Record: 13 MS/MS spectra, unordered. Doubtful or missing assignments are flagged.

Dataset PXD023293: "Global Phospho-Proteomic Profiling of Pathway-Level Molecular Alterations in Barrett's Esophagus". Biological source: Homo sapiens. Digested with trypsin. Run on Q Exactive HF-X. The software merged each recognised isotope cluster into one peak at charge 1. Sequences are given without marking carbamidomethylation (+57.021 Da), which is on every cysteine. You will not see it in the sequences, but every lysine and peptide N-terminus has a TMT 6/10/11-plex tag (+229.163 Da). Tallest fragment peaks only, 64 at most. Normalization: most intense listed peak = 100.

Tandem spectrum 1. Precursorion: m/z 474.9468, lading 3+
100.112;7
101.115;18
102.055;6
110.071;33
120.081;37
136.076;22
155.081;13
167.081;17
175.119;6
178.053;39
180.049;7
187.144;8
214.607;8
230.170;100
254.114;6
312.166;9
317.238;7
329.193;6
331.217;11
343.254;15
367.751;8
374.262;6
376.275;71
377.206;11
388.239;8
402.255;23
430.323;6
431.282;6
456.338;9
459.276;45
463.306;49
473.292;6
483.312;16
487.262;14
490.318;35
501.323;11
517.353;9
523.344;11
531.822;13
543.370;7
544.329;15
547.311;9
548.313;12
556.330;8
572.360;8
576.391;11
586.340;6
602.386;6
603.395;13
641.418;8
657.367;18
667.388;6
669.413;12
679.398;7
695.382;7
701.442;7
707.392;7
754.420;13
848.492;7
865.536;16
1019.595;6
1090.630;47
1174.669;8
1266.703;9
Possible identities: {"ASAPLPGLSAPGR": "90%"}
Chemical formula: C60[13C]4H108N17[15N]O18; Theoretical neutral mass: 1421.8194 Da; Precursor error: -0.5 ppm; Matched intensity: 25%
Labelled peaks:
100.112;7 (?)
101.115;18 (?)
102.055;6 (?)
110.071;33 (?)
120.081;37 (?)
136.076;22 (?)
155.081;13 (?)
167.081;17 (?)
175.119;6 (y1)
178.053;39 (?)
180.049;7 (?)
187.144;8 (?)
214.607;8 (?)
230.170;100 (tag ion)
254.114;6 (?)
312.166;9 (y3-NH3)
317.238;7 (?)
329.193;6 (y3)
331.217;11 (?)
343.254;15 (?)
367.751;8 (?)
374.262;6 (?)
376.275;71 (?)
377.206;11 (?)
388.239;8 (b2)
402.255;23 (?)
430.323;6 (?)
431.282;6 (a3)
456.338;9 (?)
459.276;45 (b3)
463.306;49 (?)
473.292;6 (?)
483.312;16 (?)
487.262;14 (y5)
490.318;35 (?)
501.323;11 (?)
517.353;9 (?)
523.344;11 (?)
531.822;13 (?)
543.370;7 (?)
544.329;15 (?)
547.311;9 (?)
548.313;12 (?)
556.330;8 (b4)
572.360;8 (?)
576.391;11 (?)
586.340;6 (?)
602.386;6 (?)
603.395;13 (?)
641.418;8 (a5)
657.367;18 (y7)
667.388;6 (?)
669.413;12 (b5)
679.398;7 (?)
695.382;7 (?)
701.442;7 (?)
707.392;7 (?)
754.420;13 (y8)
848.492;7 (?)
865.536;16 (?)
1019.595;6 (?)
1090.630;47 (?)
1174.669;8 (?)
1266.703;9 (?)

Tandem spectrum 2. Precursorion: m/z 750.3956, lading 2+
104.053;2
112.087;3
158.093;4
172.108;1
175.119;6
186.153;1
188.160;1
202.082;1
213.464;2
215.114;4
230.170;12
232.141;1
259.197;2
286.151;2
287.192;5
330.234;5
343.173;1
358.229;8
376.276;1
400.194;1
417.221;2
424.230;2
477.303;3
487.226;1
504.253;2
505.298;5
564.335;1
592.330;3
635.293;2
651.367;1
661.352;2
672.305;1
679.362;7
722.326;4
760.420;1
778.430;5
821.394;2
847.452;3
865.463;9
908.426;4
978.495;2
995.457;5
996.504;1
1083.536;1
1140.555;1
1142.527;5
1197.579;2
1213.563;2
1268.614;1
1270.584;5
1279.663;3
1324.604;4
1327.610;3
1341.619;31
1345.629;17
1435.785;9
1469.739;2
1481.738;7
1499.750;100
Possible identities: {"EM(+15.99)DDFLQK": "45%", "SGFASGRNFGNR via the M+1 peak": "10%"}
The evidence is split between these peptides.
Labelled peaks, assuming the first:
104.053;2 (imm M)
112.087;3 (?)
158.093;4 (?)
172.108;1 (?)
175.119;6 (?)
186.153;1 (?)
188.160;1 (?)
202.082;1 (?)
213.464;2 (?)
215.114;4 (?)
230.170;12 (tag ion)
232.141;1 (?)
259.197;2 (?)
286.151;2 (?)
287.192;5 (?)
330.234;5 (?)
343.173;1 (?)
358.229;8 (?)
376.276;1 (y1)
400.194;1 (?)
417.221;2 (?)
424.230;2 (?)
477.303;3 (?)
487.226;1 (?)
504.253;2 (?)
505.298;5 (?)
564.335;1 (?)
592.330;3 (?)
635.293;2 (?)
651.367;1 (?)
661.352;2 (?)
672.305;1 (b4-CH4SO)
679.362;7 (?)
722.326;4 (?)
760.420;1 (?)
778.430;5 (?)
821.394;2 (?)
847.452;3 (?)
865.463;9 (?)
908.426;4 (?)
978.495;2 (?)
995.457;5 (?)
996.504;1 (?)
1083.536;1 (?)
1140.555;1 (?)
1142.527;5 (?)
1197.579;2 (?)
1213.563;2 (?)
1268.614;1 (?)
1270.584;5 (?)
1279.663;3 (?)
1324.604;4 (?)
1327.610;3 (?)
1341.619;31 (?)
1345.629;17 (?)
1435.785;9 (?)
1469.739;2 (?)
1481.738;7 (?)
1499.750;100 (?)

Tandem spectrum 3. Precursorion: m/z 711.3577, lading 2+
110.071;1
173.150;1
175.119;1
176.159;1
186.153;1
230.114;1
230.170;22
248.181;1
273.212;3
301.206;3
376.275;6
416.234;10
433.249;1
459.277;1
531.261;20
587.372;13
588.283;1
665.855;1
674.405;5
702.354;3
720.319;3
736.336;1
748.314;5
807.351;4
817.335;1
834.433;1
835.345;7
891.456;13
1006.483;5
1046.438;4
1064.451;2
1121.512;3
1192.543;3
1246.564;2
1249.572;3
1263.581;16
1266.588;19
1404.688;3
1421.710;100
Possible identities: {"ADDGCSPNK": "99%"}
Chemical formula: C52[13C]8H98N14[15N]2O21S; Theoretical neutral mass: 1420.7022 Da; Precursor error: -1.0 ppm; Matched intensity: 79%
Labelled peaks:
110.071;1 (?)
173.150;1 (?)
175.119;1 (?)
176.159;1 (?)
186.153;1 (?)
230.114;1 (?)
230.170;22 (tag ion)
248.181;1 (?)
273.212;3 (a1)
301.206;3 (b1)
376.275;6 (y1)
416.234;10 (b2)
433.249;1 (?)
459.277;1 (?)
531.261;20 (b3)
587.372;13 (y3)
588.283;1 (b4)
665.855;1 (?)
674.405;5 (y4)
702.354;3 (precursor-H2O++)
720.319;3 (a5)
736.336;1 (?)
748.314;5 (b5)
807.351;4 (a6)
817.335;1 (b6-H2O)
834.433;1 (y5)
835.345;7 (b6)
891.456;13 (y6)
1006.483;5 (y7)
1046.438;4 (b8)
1064.451;2 (?)
1121.512;3 (y8)
1192.543;3 (?)
1246.564;2 (?)
1249.572;3 (?)
1263.581;16 (?)
1266.588;19 (?)
1404.688;3 (?)
1421.710;100 (precursor)

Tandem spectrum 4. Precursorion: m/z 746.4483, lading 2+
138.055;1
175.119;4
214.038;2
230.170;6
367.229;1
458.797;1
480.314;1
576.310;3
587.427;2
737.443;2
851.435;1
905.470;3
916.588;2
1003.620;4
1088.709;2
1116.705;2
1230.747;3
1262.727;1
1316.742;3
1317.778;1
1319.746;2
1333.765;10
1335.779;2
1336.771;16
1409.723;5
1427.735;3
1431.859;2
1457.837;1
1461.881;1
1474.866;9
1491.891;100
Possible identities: {"KSLESINSR": "90%"}
Chemical formula: C58[13C]8H116N16[15N]2O20; Theoretical neutral mass: 1490.8822 Da; Precursor error: -0.1 ppm; Matched intensity: 69%
Labelled peaks:
138.055;1 (?)
175.119;4 (y1)
214.038;2 (?)
230.170;6 (tag ion)
367.229;1 (?)
458.797;1 (b4++)
480.314;1 (?)
576.310;3 (y5)
587.427;2 (b1)
737.443;2 (precursor-H2O++)
851.435;1 (?)
905.470;3 (y8)
916.588;2 (b4)
1003.620;4 (b5)
1088.709;2 (a6)
1116.705;2 (b6)
1230.747;3 (b7)
1262.727;1 (?)
1316.742;3 (?)
1317.778;1 (b8)
1319.746;2 (?)
1333.765;10 (?)
1335.779;2 (?)
1336.771;16 (?)
1409.723;5 (?)
1427.735;3 (?)
1431.859;2 (?)
1457.837;1 (?)
1461.881;1 (?)
1474.866;9 (?)
1491.891;100 (precursor)

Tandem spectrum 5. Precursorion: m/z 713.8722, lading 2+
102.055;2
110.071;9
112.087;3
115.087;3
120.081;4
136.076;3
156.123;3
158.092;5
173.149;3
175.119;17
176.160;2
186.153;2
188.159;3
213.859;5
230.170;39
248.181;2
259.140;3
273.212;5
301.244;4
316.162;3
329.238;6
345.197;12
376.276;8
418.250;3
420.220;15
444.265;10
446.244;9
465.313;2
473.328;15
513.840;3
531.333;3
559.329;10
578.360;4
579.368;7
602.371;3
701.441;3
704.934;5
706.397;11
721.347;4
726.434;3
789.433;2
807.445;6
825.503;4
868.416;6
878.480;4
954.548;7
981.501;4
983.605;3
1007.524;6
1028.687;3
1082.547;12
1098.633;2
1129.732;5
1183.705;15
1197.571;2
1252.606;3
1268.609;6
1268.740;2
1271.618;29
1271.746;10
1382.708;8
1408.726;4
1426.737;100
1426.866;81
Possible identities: {"DTLFTAESGTR": "99%"}
Chemical formula: C58[13C]4H100N15[15N]O22; Theoretical neutral mass: 1425.7303 Da; Precursor error: -0.3 ppm; Matched intensity: 49%
Labelled peaks:
102.055;2 (imm E)
110.071;9 (?)
112.087;3 (imm R-NH3)
115.087;3 (?)
120.081;4 (imm F)
136.076;3 (?)
156.123;3 (?)
158.092;5 (y1-NH3)
173.149;3 (?)
175.119;17 (y1)
176.160;2 (?)
186.153;2 (?)
188.159;3 (?)
213.859;5 (?)
230.170;39 (tag ion)
248.181;2 (?)
259.140;3 (y2-NH3)
273.212;5 (?)
301.244;4 (?)
316.162;3 (y3-NH3)
329.238;6 (?)
345.197;12 (b1)
376.276;8 (?)
418.250;3 (a2)
420.220;15 (y4)
444.265;10 (?)
446.244;9 (b2)
465.313;2 (?)
473.328;15 (?)
513.840;3 (?)
531.333;3 (a3)
559.329;10 (b3)
578.360;4 (?)
579.368;7 (?)
602.371;3 (?)
701.441;3 (?)
704.934;5 (?)
706.397;11 (b4)
721.347;4 (y7)
726.434;3 (?)
789.433;2 (b5-H2O)
807.445;6 (b5)
825.503;4 (?)
868.416;6 (y8)
878.480;4 (b6)
954.548;7 (?)
981.501;4 (y9)
983.605;3 (?)
1007.524;6 (b7)
1028.687;3 (?)
1082.547;12 (y10)
1098.633;2 (?)
1129.732;5 (?)
1183.705;15 (?)
1197.571;2 (?)
1252.606;3 (?)
1268.609;6 (?)
1268.740;2 (?)
1271.618;29 (?)
1271.746;10 (?)
1382.708;8 (?)
1408.726;4 (?)
1426.737;100 (precursor)
1426.866;81 (?)

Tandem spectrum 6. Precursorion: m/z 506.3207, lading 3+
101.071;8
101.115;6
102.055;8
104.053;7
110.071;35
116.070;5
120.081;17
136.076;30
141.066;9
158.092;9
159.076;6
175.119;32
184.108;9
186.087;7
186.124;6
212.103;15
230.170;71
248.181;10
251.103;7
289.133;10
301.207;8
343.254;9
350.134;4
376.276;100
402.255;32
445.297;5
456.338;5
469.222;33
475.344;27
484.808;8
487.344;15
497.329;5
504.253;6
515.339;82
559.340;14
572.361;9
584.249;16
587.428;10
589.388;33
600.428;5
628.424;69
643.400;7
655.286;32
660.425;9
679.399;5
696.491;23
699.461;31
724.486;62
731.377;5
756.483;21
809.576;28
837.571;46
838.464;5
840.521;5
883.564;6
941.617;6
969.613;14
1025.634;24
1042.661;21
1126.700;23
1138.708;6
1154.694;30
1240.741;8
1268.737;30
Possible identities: {"ATILAGTANVK": "99%"}
Chemical formula: C62[13C]8H123N15[15N]2O19; Theoretical neutral mass: 1515.9390 Da; Precursor error: +0.8 ppm; Matched intensity: 42%
Labelled peaks:
101.071;8 (?)
101.115;6 (?)
102.055;8 (?)
104.053;7 (?)
110.071;35 (?)
116.070;5 (?)
120.081;17 (?)
136.076;30 (?)
141.066;9 (?)
158.092;9 (?)
159.076;6 (?)
175.119;32 (?)
184.108;9 (?)
186.087;7 (?)
186.124;6 (?)
212.103;15 (?)
230.170;71 (tag ion)
248.181;10 (?)
251.103;7 (?)
289.133;10 (?)
301.207;8 (b1)
343.254;9 (?)
350.134;4 (?)
376.276;100 (y1)
402.255;32 (b2)
445.297;5 (?)
456.338;5 (?)
469.222;33 (?)
475.344;27 (y2)
484.808;8 (?)
487.344;15 (a3)
497.329;5 (b3-H2O)
504.253;6 (?)
515.339;82 (b3)
559.340;14 (?)
572.361;9 (y3-NH3)
584.249;16 (?)
587.428;10 (?)
589.388;33 (y3)
600.428;5 (a4)
628.424;69 (b4)
643.400;7 (y4-NH3)
655.286;32 (?)
660.425;9 (y4)
679.399;5 (?)
696.491;23 (?)
699.461;31 (b5)
724.486;62 (?)
731.377;5 (?)
756.483;21 (b6)
809.576;28 (?)
837.571;46 (?)
838.464;5 (?)
840.521;5 (?)
883.564;6 (?)
941.617;6 (?)
969.613;14 (?)
1025.634;24 (?)
1042.661;21 (?)
1126.700;23 (?)
1138.708;6 (?)
1154.694;30 (?)
1240.741;8 (?)
1268.737;30 (?)

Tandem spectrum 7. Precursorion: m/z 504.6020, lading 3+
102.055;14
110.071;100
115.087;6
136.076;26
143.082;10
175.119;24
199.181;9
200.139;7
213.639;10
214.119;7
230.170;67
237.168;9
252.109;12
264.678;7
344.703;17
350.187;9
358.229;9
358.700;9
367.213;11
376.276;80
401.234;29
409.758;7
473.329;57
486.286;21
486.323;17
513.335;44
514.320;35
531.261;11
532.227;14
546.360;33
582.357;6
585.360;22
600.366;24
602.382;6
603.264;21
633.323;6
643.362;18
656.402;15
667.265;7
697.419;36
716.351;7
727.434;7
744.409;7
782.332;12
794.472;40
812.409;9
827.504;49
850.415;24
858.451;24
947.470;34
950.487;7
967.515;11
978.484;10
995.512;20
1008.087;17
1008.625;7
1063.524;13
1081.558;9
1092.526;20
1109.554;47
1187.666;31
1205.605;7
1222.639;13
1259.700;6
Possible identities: {"QQM(+15.99)ENYPK": "99%"}
Chemical formula: C60[13C]8H108N14[15N]2O20S; Theoretical neutral mass: 1510.7856 Da; Precursor error: -0.9 ppm; Matched intensity: 23%
Labelled peaks:
102.055;14 (imm E)
110.071;100 (?)
115.087;6 (?)
136.076;26 (imm Y)
143.082;10 (?)
175.119;24 (?)
199.181;9 (?)
200.139;7 (?)
213.639;10 (?)
214.119;7 (?)
230.170;67 (tag ion)
237.168;9 (y2++)
252.109;12 (?)
264.678;7 (?)
344.703;17 (?)
350.187;9 (?)
358.229;9 (b1)
358.700;9 (?)
367.213;11 (?)
376.276;80 (y1)
401.234;29 (?)
409.758;7 (?)
473.329;57 (y2)
486.286;21 (b2)
486.323;17 (?)
513.335;44 (?)
514.320;35 (?)
531.261;11 (?)
532.227;14 (?)
546.360;33 (?)
582.357;6 (?)
585.360;22 (?)
600.366;24 (?)
602.382;6 (?)
603.264;21 (?)
633.323;6 (b3)
643.362;18 (?)
656.402;15 (?)
667.265;7 (?)
697.419;36 (?)
716.351;7 (?)
727.434;7 (?)
744.409;7 (?)
782.332;12 (?)
794.472;40 (?)
812.409;9 (b5-CH4SO)
827.504;49 (?)
850.415;24 (?)
858.451;24 (?)
947.470;34 (?)
950.487;7 (?)
967.515;11 (?)
978.484;10 (?)
995.512;20 (?)
1008.087;17 (?)
1008.625;7 (?)
1063.524;13 (?)
1081.558;9 (?)
1092.526;20 (?)
1109.554;47 (?)
1187.666;31 (?)
1205.605;7 (?)
1222.639;13 (?)
1259.700;6 (?)

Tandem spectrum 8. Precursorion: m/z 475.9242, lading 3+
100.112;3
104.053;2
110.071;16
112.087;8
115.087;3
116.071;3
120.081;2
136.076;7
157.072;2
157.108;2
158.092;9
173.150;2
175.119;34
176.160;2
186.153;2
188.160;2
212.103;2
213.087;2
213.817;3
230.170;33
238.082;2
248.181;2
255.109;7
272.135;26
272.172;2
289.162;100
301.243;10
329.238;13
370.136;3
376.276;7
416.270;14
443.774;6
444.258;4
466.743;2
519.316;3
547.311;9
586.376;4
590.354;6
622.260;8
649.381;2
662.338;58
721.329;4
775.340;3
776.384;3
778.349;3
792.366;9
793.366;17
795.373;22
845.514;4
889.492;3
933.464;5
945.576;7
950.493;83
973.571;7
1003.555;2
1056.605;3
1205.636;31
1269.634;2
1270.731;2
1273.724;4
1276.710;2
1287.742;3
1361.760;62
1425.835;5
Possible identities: {"EKEQM(+15.99)MR": "55%", "EKEQMM(+15.99)R": "35%"}
The site of the modification is ambiguous.
Labelled peaks, assuming the first:
100.112;3 (?)
104.053;2 (imm M)
110.071;16 (?)
112.087;8 (imm R-NH3)
115.087;3 (?)
116.071;3 (?)
120.081;2 (?)
136.076;7 (?)
157.072;2 (?)
157.108;2 (y1-H2O)
158.092;9 (y1-NH3)
173.150;2 (?)
175.119;34 (y1)
176.160;2 (?)
186.153;2 (?)
188.160;2 (?)
212.103;2 (?)
213.087;2 (?)
213.817;3 (?)
230.170;33 (tag ion)
238.082;2 (?)
248.181;2 (?)
255.109;7 (?)
272.135;26 (?)
272.172;2 (?)
289.162;100 (?)
301.243;10 (?)
329.238;13 (?)
370.136;3 (?)
376.276;7 (?)
416.270;14 (?)
443.774;6 (?)
444.258;4 (?)
466.743;2 (?)
519.316;3 (?)
547.311;9 (?)
586.376;4 (?)
590.354;6 (?)
622.260;8 (?)
649.381;2 (?)
662.338;58 (?)
721.329;4 (?)
775.340;3 (?)
776.384;3 (?)
778.349;3 (?)
792.366;9 (?)
793.366;17 (?)
795.373;22 (?)
845.514;4 (b3)
889.492;3 (?)
933.464;5 (?)
945.576;7 (a4)
950.493;83 (?)
973.571;7 (b4)
1003.555;2 (y6-CH4SO)
1056.605;3 (b5-CH4SO)
1205.636;31 (?)
1269.634;2 (?)
1270.731;2 (?)
1273.724;4 (?)
1276.710;2 (?)
1287.742;3 (?)
1361.760;62 (?)
1425.835;5 (?)

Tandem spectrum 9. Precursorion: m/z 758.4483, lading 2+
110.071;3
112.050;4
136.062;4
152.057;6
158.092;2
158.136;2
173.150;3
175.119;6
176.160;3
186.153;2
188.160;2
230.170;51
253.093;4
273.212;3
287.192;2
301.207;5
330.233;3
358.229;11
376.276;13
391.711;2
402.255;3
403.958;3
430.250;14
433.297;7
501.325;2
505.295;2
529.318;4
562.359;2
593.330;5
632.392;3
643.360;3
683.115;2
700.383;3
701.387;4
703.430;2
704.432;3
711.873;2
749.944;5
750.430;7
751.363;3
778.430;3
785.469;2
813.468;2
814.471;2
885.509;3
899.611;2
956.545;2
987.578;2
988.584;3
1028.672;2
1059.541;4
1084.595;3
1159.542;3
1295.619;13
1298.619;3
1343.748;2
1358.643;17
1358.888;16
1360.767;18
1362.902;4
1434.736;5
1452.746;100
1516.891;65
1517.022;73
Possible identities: {"AEVNGLAAQGK": "90%"}
Chemical formula: C60[13C]8H116N16[15N]2O20; Theoretical neutral mass: 1514.8822 Da; Precursor error: -0.1 ppm; Matched intensity: 22%
Labelled peaks:
110.071;3 (?)
112.050;4 (?)
136.062;4 (?)
152.057;6 (?)
158.092;2 (?)
158.136;2 (?)
173.150;3 (?)
175.119;6 (?)
176.160;3 (?)
186.153;2 (?)
188.160;2 (?)
230.170;51 (tag ion)
253.093;4 (?)
273.212;3 (a1)
287.192;2 (?)
301.207;5 (b1)
330.233;3 (?)
358.229;11 (?)
376.276;13 (y1)
391.711;2 (?)
402.255;3 (a2)
403.958;3 (?)
430.250;14 (b2)
433.297;7 (y2)
501.325;2 (a3)
505.295;2 (?)
529.318;4 (b3)
562.359;2 (?)
593.330;5 (?)
632.392;3 (y4)
643.360;3 (b4)
683.115;2 (?)
700.383;3 (b5)
701.387;4 (?)
703.430;2 (y5)
704.432;3 (?)
711.873;2 (?)
749.944;5 (?)
750.430;7 (?)
751.363;3 (?)
778.430;3 (?)
785.469;2 (a6)
813.468;2 (b6)
814.471;2 (b6 isotope)
885.509;3 (?)
899.611;2 (?)
956.545;2 (?)
987.578;2 (y8)
988.584;3 (?)
1028.672;2 (?)
1059.541;4 (?)
1084.595;3 (?)
1159.542;3 (?)
1295.619;13 (?)
1298.619;3 (?)
1343.748;2 (?)
1358.643;17 (?)
1358.888;16 (?)
1360.767;18 (?)
1362.902;4 (?)
1434.736;5 (?)
1452.746;100 (?)
1516.891;65 (?)
1517.022;73 (?)

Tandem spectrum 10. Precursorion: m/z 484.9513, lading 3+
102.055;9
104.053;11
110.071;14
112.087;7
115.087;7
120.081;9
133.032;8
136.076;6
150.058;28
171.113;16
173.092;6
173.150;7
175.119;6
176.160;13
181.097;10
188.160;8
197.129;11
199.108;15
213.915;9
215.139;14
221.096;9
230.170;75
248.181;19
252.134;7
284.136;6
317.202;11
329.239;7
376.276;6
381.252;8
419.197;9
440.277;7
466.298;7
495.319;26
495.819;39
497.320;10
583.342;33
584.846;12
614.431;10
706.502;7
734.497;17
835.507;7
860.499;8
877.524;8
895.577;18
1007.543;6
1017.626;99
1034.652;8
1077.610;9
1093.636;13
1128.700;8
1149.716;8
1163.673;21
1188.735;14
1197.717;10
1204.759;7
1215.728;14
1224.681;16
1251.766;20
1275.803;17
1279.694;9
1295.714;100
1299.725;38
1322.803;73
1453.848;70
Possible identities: {"FKSGRPTAM": "65%"}
Labelled peaks:
102.055;9 (?)
104.053;11 (imm M)
110.071;14 (?)
112.087;7 (imm R-NH3)
115.087;7 (?)
120.081;9 (imm F)
133.032;8 (?)
136.076;6 (?)
150.058;28 (y1)
171.113;16 (?)
173.092;6 (?)
173.150;7 (?)
175.119;6 (?)
176.160;13 (?)
181.097;10 (?)
188.160;8 (?)
197.129;11 (?)
199.108;15 (?)
213.915;9 (?)
215.139;14 (?)
221.096;9 (y2)
230.170;75 (tag ion)
248.181;19 (?)
252.134;7 (?)
284.136;6 (?)
317.202;11 (?)
329.239;7 (?)
376.276;6 (?)
381.252;8 (?)
419.197;9 (y4)
440.277;7 (?)
466.298;7 (?)
495.319;26 (?)
495.819;39 (?)
497.320;10 (?)
583.342;33 (?)
584.846;12 (?)
614.431;10 (?)
706.502;7 (a2)
734.497;17 (b2)
835.507;7 (?)
860.499;8 (?)
877.524;8 (?)
895.577;18 (?)
1007.543;6 (?)
1017.626;99 (b5-NH3)
1034.652;8 (b5)
1077.610;9 (?)
1093.636;13 (?)
1128.700;8 (?)
1149.716;8 (?)
1163.673;21 (?)
1188.735;14 (?)
1197.717;10 (?)
1204.759;7 (?)
1215.728;14 (b7-NH3)
1224.681;16 (?)
1251.766;20 (?)
1275.803;17 (?)
1279.694;9 (?)
1295.714;100 (?)
1299.725;38 (?)
1322.803;73 (?)
1453.848;70 (?)

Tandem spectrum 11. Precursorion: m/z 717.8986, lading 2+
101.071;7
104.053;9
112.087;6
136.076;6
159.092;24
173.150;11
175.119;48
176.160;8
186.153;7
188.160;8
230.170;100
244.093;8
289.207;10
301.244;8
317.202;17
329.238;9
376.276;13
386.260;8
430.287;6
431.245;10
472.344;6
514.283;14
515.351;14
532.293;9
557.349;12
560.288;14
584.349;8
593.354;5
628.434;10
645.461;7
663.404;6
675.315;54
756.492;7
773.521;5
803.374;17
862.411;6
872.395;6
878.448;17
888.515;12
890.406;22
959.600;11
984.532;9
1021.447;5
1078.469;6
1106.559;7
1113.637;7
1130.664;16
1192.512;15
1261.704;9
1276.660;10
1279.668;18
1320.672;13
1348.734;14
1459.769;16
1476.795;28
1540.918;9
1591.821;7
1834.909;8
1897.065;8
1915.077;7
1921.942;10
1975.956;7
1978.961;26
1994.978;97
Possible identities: {"VIDQQNGLYR": "45%"}
Labelled peaks:
101.071;7 (imm Q)
104.053;9 (?)
112.087;6 (imm R-NH3)
136.076;6 (imm Y)
159.092;24 (?)
173.150;11 (?)
175.119;48 (y1)
176.160;8 (?)
186.153;7 (?)
188.160;8 (?)
230.170;100 (tag ion)
244.093;8 (?)
289.207;10 (?)
301.244;8 (a1)
317.202;17 (?)
329.238;9 (b1)
376.276;13 (?)
386.260;8 (?)
430.287;6 (?)
431.245;10 (?)
472.344;6 (?)
514.283;14 (?)
515.351;14 (?)
532.293;9 (?)
557.349;12 (b3)
560.288;14 (?)
584.349;8 (?)
593.354;5 (?)
628.434;10 (?)
645.461;7 (?)
663.404;6 (?)
675.315;54 (?)
756.492;7 (?)
773.521;5 (?)
803.374;17 (?)
862.411;6 (?)
872.395;6 (?)
878.448;17 (y7)
888.515;12 (?)
890.406;22 (?)
959.600;11 (?)
984.532;9 (b7)
1021.447;5 (?)
1078.469;6 (?)
1106.559;7 (y9)
1113.637;7 (?)
1130.664;16 (?)
1192.512;15 (?)
1261.704;9 (?)
1276.660;10 (?)
1279.668;18 (?)
1320.672;13 (?)
1348.734;14 (?)
1459.769;16 (?)
1476.795;28 (?)
1540.918;9 (?)
1591.821;7 (?)
1834.909;8 (?)
1897.065;8 (?)
1915.077;7 (?)
1921.942;10 (?)
1975.956;7 (?)
1978.961;26 (?)
1994.978;97 (?)

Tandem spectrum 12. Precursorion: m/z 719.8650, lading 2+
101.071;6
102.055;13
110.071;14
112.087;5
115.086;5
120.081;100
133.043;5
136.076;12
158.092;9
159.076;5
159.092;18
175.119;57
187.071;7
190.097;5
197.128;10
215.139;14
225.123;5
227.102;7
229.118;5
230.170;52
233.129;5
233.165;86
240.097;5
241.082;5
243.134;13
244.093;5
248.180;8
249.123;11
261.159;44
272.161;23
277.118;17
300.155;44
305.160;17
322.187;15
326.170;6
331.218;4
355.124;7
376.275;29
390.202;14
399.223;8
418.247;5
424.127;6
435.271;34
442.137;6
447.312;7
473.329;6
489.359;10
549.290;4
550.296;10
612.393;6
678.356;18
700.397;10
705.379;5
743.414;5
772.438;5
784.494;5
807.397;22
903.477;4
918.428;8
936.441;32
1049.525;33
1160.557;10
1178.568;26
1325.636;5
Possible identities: none found

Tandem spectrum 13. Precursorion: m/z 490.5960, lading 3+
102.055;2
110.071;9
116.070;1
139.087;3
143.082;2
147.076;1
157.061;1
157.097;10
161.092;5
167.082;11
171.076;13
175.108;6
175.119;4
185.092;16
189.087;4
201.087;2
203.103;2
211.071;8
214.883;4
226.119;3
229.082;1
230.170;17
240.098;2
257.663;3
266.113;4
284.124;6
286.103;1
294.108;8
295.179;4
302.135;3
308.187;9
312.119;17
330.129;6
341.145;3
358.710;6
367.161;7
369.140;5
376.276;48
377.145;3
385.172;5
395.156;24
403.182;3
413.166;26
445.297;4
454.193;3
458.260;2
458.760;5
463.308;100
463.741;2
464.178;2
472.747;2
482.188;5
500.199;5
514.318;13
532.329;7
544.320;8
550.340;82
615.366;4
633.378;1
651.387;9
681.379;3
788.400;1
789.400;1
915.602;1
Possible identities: no reliable match